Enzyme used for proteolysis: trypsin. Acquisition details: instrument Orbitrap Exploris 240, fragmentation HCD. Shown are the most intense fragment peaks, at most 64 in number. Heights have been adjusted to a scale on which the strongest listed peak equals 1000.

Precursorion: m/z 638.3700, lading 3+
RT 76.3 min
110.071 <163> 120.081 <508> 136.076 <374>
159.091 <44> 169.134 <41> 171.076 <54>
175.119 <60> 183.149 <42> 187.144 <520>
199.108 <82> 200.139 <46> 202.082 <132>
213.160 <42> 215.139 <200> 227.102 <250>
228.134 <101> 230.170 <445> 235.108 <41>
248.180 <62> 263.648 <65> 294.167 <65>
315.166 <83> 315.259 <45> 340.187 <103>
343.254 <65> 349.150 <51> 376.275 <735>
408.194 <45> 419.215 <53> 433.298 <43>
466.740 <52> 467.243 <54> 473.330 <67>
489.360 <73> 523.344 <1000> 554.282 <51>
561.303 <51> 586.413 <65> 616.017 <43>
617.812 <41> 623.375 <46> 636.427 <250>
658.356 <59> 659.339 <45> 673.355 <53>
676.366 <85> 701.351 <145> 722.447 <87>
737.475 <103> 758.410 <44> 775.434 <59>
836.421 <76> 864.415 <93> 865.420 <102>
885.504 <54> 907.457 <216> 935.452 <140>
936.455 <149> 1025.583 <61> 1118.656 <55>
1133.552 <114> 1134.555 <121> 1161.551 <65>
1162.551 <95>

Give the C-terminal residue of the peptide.
Lysine, written K.

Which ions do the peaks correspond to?
120.081 = imm. F | 187.144 = a2 | 200.139 = int NI-CO | 202.082 = int SN | 213.160 = int IV | 215.139 = b2 | 228.134 = int NI | 230.170 = tag ion | 235.108 = int FS | 315.166 = int SNI | 349.150 = int FSN | 376.275 = y1 | 523.344 = y2 | 636.427 = y3 | 658.356 = b6-H2O | 659.339 = b6-NH3 | 676.366 = b6 | 737.475 = y4 | 758.410 = b7-NH3 | 775.434 = b7 | 1025.583 = y8

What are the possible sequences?
* TLFSNIVLSGGSTLFK(tmt) | confident

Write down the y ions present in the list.
y1, y2, y3, y4 and y8.

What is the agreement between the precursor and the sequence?
Calculated m/z 638.3697 implies an error of +0.5 ppm.

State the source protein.
Beta-centractin (Actr1b, Q8R5C5), residues 293 to 308; number of other genes with the same peptide: 1.

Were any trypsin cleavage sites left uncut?
Count: 0.